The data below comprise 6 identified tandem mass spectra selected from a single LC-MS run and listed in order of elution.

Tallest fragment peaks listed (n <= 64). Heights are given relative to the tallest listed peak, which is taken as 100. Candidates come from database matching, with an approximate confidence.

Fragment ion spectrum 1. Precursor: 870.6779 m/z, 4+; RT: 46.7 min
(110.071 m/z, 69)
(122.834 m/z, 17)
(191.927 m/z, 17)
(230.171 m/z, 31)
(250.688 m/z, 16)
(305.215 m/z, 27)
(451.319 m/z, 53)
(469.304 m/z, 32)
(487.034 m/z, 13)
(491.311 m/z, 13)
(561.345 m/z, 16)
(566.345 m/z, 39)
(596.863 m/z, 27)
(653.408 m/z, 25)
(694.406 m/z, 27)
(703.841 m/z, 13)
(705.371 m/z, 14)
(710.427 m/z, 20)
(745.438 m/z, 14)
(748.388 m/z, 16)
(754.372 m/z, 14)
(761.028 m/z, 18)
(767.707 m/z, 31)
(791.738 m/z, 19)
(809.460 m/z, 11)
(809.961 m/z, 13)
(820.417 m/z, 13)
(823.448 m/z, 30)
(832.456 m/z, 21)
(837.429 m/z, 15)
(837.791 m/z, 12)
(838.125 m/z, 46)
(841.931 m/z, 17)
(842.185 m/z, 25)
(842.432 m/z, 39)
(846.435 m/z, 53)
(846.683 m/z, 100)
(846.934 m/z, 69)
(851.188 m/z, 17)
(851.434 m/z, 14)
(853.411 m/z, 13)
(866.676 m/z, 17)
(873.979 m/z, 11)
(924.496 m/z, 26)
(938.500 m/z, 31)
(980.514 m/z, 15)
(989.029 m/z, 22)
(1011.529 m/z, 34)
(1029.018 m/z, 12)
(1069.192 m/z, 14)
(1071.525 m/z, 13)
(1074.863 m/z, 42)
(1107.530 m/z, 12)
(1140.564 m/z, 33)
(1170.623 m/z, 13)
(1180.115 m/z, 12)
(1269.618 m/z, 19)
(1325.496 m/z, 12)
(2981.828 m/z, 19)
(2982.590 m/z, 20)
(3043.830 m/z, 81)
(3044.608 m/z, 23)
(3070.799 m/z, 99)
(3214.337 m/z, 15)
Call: (tmtpro)-AEK(tmtpro)PSALNS(ph)EEETHEQSTEQDK(tmtpro)
Reliability: 0.99
Mods: a TMTpro tag on the N-terminus, a TMTpro tag on K3, phosphorylation on S9 and a TMTpro tag on K22
Formula: C124[13C]21H235N32[15N]6O57P
Protein: SPARC-like protein 1 (Sparcl1, P70663)
Location: 62-83
Order not shown by the fragments: A1-K3, P4-S5, S9-Q16
Peaks accounted for: 110.071 = H immonium, 305.215 = whole tag, 451.319 = y1+, 469.304 = b3++, 561.345 = b5++, 566.345 = y2+, 596.863 = b6++, 653.408 = b7++, 694.406 = y3+, 710.427 = b8++, 809.460 = b10-H3PO4++, 809.961 = b10-H3PO4++ iso1, 823.448 = y4+, 873.979 = b11-H3PO4++, 924.496 = y5+, 938.500 = b12-H3PO4++, 989.029 = b13-H3PO4++, 1011.529 = y6+

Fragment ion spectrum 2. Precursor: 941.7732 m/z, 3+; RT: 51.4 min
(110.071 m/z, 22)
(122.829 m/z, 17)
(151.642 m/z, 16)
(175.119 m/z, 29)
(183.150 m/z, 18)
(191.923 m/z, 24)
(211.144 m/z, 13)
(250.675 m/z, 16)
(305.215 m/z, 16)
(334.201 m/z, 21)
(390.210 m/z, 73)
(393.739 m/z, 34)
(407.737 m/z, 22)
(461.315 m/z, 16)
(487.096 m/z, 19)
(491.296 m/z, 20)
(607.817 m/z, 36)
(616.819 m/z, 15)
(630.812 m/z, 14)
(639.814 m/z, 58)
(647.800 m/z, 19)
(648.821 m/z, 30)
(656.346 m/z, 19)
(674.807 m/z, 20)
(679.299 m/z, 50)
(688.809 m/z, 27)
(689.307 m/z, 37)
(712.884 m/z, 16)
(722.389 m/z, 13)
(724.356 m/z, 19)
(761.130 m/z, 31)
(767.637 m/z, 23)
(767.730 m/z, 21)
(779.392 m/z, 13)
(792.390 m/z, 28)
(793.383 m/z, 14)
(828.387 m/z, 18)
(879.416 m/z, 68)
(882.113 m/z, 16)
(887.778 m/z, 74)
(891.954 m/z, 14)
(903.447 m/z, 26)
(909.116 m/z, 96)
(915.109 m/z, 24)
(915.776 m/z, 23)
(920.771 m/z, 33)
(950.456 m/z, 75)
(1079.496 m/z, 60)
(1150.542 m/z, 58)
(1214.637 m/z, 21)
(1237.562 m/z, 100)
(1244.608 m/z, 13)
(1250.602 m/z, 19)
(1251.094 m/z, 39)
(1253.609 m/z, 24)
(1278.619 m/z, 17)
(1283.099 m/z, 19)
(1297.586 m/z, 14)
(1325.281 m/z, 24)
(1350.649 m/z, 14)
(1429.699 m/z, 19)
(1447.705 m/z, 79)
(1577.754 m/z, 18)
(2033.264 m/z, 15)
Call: (tmtpro)-RHS(ph)FM(ox)STEPLSAEASLSSDSQR
Reliability: 0.98
Mods: a TMTpro tag on the N-terminus, phosphorylation on S3 and oxidation on M5
Formula: C107[13C]7H185N32[15N]2O45PS
Protein: RUN domain-containing protein 3A (Rundc3a, O08576)
Location: 364-385
Order not shown by the fragments: H2-E8, S17-D19, S20-Q21
Peaks accounted for: 110.071 = H immonium, 175.119 = y1+, 183.150 = internal-PL-CO, 211.144 = internal-PL, 305.215 = whole tag, 334.201 = b3-H3PO4++, 390.210 = y3+, 407.737 = b4-H3PO4++, 461.315 = b1+, 639.814 = b8-H3PO4++, 679.299 = y6+, 688.809 = b8++, 689.307 = b8++ iso1, 724.356 = y14++, 792.390 = y7+, 828.387 = b11-H2O++, 879.416 = y8+, 909.116 = precursor-H3PO4+++, 950.456 = y9+, 1079.496 = y10+, 1150.542 = y11+, 1237.562 = y12+, 1278.619 = b8-H3PO4+, 1350.649 = y13+, 1429.699 = y14-H2O+, 1447.705 = y14+

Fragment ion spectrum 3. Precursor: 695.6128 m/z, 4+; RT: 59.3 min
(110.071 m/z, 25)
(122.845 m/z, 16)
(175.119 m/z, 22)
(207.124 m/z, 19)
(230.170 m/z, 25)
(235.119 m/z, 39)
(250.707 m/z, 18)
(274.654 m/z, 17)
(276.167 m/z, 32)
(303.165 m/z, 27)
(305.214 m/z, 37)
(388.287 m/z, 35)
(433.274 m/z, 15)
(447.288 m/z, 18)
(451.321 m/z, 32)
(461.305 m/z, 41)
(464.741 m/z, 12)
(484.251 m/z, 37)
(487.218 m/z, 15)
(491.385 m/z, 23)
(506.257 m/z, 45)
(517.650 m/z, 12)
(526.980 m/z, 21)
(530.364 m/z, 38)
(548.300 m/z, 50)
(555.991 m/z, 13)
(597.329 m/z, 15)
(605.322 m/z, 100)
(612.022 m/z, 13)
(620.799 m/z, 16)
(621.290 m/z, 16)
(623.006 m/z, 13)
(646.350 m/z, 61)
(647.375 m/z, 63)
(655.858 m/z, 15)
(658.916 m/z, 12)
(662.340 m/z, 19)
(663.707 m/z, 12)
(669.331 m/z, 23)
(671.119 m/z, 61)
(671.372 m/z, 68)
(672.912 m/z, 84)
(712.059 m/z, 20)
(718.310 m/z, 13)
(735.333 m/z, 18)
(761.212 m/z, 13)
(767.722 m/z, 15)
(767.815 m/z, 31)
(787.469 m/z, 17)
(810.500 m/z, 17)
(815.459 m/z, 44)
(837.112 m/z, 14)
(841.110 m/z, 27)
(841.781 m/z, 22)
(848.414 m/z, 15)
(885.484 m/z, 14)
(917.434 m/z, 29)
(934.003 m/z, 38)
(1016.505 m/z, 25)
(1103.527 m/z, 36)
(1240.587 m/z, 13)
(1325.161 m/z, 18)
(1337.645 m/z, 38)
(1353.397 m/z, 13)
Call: (tmtpro)-QDGPLPK(tmtpro)PHSVS(ph)LNDTETR
Reliability: 0.99
Mods: a TMTpro tag on the N-terminus, a TMTpro tag on K7 and phosphorylation on S12
Formula: C104[13C]14H194N29[15N]4O41P
Protein: Vesicle-associated membrane protein-associated protein A (Vapa, Q9WV55)
Location: 155-173
Order not shown by the fragments: P4-L5, P6-K7, P8-H9, V11-S12, T16-E17
Peaks accounted for: 110.071 = H immonium, 175.119 = y1+, 207.124 = internal-PH-CO, 235.119 = internal-PH, 276.167 = y2+, 305.214 = whole tag, 433.274 = b1+, 506.257 = y4+, 526.980 = b9+++, 530.364 = internal-PK(tmtpro), 548.300 = b2+, 555.991 = b10+++, 605.322 = b3+, 620.799 = y11-H3PO4++, 621.290 = y5+, 669.331 = y12-H3PO4++, 671.119 = precursor-H3PO4++++, 671.372 = precursor-H3PO4++++ iso1, 672.912 = b7++, 718.310 = y12++, 735.333 = y6+, 787.469 = a5+, 815.459 = b5+, 848.414 = y7+, 885.484 = y13-H3PO4++, 917.434 = y8-H3PO4+, 934.003 = y14-H3PO4++, 1016.505 = y9-H3PO4+, 1103.527 = y10-H3PO4+, 1240.587 = y11-H3PO4+, 1337.645 = y12-H3PO4+

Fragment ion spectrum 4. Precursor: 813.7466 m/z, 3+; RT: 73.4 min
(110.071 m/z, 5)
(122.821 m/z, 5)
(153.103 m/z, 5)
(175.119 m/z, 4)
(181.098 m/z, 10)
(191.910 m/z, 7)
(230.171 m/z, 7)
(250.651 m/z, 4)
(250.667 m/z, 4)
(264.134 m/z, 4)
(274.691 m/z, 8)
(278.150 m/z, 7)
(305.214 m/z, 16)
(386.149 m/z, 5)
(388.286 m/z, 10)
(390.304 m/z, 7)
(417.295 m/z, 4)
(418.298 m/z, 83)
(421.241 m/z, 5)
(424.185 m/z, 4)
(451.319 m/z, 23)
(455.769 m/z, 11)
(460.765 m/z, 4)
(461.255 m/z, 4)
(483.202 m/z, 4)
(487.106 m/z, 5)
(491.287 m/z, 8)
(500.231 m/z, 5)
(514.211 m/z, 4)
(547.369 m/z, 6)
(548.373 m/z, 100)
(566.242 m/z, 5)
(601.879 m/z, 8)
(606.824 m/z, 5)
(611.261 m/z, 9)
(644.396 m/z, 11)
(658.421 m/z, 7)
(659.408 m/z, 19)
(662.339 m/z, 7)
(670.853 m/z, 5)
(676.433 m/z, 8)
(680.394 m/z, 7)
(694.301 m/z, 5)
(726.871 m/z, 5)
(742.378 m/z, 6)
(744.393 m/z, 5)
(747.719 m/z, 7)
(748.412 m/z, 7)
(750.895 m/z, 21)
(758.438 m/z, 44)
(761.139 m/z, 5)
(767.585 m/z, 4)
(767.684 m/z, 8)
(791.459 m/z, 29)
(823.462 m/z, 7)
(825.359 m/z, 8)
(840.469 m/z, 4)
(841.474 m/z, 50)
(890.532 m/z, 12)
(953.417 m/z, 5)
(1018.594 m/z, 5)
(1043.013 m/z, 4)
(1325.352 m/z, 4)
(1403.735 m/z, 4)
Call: (tmtpro)-LPENT(ph)PPC(cam)QQVDQPK(tmtpro)
Reliability: 0.99
Mods: a TMTpro tag on the N-terminus, phosphorylation on T5, carbamidomethylation on C8 and a TMTpro tag on K15
Formula: C90[13C]14H170N23[15N]4O35PS
Protein: mRNA cap guanine-N(7) methyltransferase (Rnmt, Q9D0L8)
Location: 30-44
Order not shown by the fragments: P2-E3, P7-Q9
Peaks accounted for: 274.691 = y2++, 305.214 = whole tag, 386.149 = internal-PC(cam)Q, 390.304 = a1+, 418.298 = b1+, 451.319 = y1+, 483.202 = internal-PPC(cam)Q, 514.211 = internal-PC(cam)QQ, 548.373 = y2+, 611.261 = internal-PPC(cam)QQ, 644.396 = b3+, 658.421 = y3-H2O+, 659.408 = y3-NH3+, 676.433 = y3+, 742.378 = y10-NH3++, 750.895 = y10++, 758.438 = b4+, 791.459 = y4+, 841.474 = b5-H3PO4+, 890.532 = y5+, 1018.594 = y6+, 1403.735 = y9+

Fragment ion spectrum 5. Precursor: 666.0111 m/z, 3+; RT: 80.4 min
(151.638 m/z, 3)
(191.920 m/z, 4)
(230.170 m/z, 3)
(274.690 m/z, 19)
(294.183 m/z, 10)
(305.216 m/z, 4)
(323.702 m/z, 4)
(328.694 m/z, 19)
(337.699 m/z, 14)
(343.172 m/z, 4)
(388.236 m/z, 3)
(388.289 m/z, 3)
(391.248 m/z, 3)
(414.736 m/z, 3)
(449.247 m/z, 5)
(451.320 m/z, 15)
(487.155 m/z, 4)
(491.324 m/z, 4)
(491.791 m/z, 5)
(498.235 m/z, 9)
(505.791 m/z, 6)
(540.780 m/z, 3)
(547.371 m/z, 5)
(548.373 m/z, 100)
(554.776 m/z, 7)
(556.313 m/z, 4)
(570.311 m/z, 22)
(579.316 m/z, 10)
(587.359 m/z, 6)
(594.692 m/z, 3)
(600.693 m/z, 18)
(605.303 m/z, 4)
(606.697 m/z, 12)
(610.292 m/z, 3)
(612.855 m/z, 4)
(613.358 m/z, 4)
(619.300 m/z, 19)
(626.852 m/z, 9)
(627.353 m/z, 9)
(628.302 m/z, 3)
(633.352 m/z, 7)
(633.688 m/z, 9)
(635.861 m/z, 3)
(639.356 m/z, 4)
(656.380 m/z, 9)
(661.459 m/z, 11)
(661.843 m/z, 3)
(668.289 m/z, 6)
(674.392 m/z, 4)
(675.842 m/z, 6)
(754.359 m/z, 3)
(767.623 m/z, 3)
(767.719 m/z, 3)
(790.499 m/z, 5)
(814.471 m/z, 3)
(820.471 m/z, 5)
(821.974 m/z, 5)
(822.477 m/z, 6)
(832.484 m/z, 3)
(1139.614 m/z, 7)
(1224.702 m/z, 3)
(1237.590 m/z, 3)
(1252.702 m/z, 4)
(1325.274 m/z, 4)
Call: (tmtpro)-RGS(ph)SPGS(ph)LEIPK(tmtpro)
Reliability: 0.90
Next best: (tmtpro)-RGSS(ph)PGS(ph)LEIPK(tmtpro) 0.05
Mods: a TMTpro tag on the N-terminus, phosphorylation on S3, phosphorylation on S7 and a TMTpro tag on K12
Formula: C68[13C]14H142N18[15N]4O30P2
Protein: Ral GTPase-activating protein subunit alpha-1 (Ralgapa1, Q6GYP7)
Location: 857-868
Order not shown by the fragments: R1-S3, S4-L8
Peaks accounted for, taking the likeliest candidate: 274.690 = y2++, 294.183 = b3-H3PO4++, 305.216 = whole tag, 337.699 = b4-H3PO4++, 343.172 = b3++, 414.736 = b6-H3PO4++, 451.320 = y1+, 498.235 = b7-H3PO4++, 548.373 = y2+, 554.776 = b8-H3PO4++, 587.359 = b3-H3PO4+, 619.300 = b9-H3PO4++, 633.352 = precursor-H3PO4+++, 633.688 = precursor-H3PO4+++ iso1, 661.459 = y3+, 668.289 = b9++, 674.392 = b4-H3PO4+, 675.842 = b10-H3PO4++, 754.359 = b4-H2O+, 790.499 = y4+, 1237.590 = b9-H3PO4+

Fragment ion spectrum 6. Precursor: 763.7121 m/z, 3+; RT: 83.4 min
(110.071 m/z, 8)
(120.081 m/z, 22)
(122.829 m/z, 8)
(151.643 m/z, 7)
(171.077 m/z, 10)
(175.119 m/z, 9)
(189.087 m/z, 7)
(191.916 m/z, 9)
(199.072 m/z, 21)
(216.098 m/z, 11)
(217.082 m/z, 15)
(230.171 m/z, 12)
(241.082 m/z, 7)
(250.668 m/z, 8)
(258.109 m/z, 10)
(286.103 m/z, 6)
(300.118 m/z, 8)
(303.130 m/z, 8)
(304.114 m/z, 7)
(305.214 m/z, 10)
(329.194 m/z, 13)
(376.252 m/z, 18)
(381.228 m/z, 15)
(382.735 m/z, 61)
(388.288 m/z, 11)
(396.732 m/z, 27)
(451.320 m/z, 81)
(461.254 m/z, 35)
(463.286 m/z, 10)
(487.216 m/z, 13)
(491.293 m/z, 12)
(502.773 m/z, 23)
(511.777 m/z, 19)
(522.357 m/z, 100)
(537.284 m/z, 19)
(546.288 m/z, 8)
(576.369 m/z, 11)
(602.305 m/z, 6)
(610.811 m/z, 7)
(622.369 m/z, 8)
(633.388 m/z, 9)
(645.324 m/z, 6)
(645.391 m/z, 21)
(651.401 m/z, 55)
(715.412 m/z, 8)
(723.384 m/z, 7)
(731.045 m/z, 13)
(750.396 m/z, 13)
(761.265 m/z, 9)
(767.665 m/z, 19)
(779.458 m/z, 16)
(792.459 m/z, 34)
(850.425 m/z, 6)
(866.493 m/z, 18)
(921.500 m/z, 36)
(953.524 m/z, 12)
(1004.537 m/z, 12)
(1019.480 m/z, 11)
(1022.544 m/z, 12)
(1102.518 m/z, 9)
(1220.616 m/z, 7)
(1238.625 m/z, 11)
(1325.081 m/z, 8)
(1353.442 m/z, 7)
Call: (tmtpro)-ASLS(ph)FETSESSQEAK(tmtpro)
Reliability: 0.99
Mods: a TMTpro tag on the N-terminus, phosphorylation on S4 and a TMTpro tag on K15
Formula: C82[13C]14H156N19[15N]4O38P
Protein: Inositol hexakisphosphate kinase 1 (Ip6k1, Q6PD10)
Location: 136-150
Order not shown by the fragments: S4-E6, T7-E9
Peaks accounted for: 120.081 = F immonium, 171.077 = internal-TS-H2O, 189.087 = internal-TS, 199.072 = internal-SE-H2O, 216.098 = internal-SQ, 217.082 = internal-SE, 258.109 = internal-QE, 286.103 = internal-SES-H2O, 303.130 = internal-SSQ, 304.114 = internal-SES, 305.214 = whole tag, 376.252 = b1+, 381.228 = y4-H2O++, 451.320 = y1+, 463.286 = b2+, 522.357 = y2+, 576.369 = b3+, 633.388 = y3-H2O+, 645.391 = b4-H3PO4+, 651.401 = y3+, 731.045 = precursor-H3PO4+++, 779.458 = y4+, 792.459 = b5-H3PO4+, 866.493 = y5+, 921.500 = b6-H3PO4+, 953.524 = y6+, 1019.480 = b6+, 1022.544 = b7-H3PO4+, 1102.518 = b7-H2O+, 1238.625 = b9-H3PO4+

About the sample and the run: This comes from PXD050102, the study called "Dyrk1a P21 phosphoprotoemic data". The sample derives from Mus musculus. The study characterises knock-in mice carrying a human autism-linked Dyrk1a frameshift mutation (I48K) and tests whether early chronic lithium treatment rescues their phenotypes. Whole-brain phospho-proteomes were compared between wild-type and mutant mice, vehicle- or lithium-treated, at postnatal day 21. Only two fraction runs are deposited, so each run likely holds several conditions. Sample details: material: whole brain; time: postnatal day 21; extract: phosphopeptide immunoaffinity enrichment. The protein sample was treated with trypsin for digestion. Acquisition: HCD on Orbitrap Fusion.